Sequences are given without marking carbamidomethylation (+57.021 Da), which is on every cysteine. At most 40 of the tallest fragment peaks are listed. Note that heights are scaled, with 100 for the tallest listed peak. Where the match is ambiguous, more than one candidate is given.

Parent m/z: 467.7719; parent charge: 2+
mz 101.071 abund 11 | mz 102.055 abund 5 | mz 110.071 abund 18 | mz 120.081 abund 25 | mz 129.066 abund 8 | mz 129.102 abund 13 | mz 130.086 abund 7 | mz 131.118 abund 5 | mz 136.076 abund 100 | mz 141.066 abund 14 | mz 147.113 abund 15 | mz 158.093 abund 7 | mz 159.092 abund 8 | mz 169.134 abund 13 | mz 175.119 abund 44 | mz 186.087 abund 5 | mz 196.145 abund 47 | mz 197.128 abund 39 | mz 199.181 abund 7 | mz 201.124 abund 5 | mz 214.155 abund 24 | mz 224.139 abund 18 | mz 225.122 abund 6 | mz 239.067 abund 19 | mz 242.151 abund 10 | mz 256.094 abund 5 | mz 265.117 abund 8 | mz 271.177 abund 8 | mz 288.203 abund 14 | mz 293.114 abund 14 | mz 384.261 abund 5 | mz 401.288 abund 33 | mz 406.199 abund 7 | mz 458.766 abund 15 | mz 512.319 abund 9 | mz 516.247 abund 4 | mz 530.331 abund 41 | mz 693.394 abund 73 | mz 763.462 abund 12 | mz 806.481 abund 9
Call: QLYELLR
Confidence: 0.98
PTMs: none
Chemical formula: C43H71N11O12
Mass error: +0.9 ppm
Matched intensity: 64%
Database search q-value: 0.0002
Order not fixed by the main ion series: none
Annotation: 101.071: a(1); 102.055: imm E; 136.076: imm Y; 158.093: y(1)-NH3; 175.119: y(1); 214.155: a(2); 224.139: b(2)-H2O; 225.122: b(2)-NH3; 242.151: b(2); 265.117: internal-YE-CO; 271.177: y(2)-NH3; 288.203: y(2); 293.114: internal-YE; 384.261: y(3)-NH3; 401.288: y(3); 406.199: internal-LYE; 458.766: p-H2O(2+); 512.319: y(4)-H2O; 516.247: b(4)-H2O; 530.331: y(4); 693.394: y(5); 806.481: y(6)

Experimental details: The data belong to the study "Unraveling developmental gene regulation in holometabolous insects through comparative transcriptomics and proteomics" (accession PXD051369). The sample under study is from Bombyx mori. Conditions of this sample: material: whole animal; time: egg, freshly laid (white); stage: egg. Enzyme: trypsin. Spectra from Orbitrap Exploris 480, fragmentation method HCD.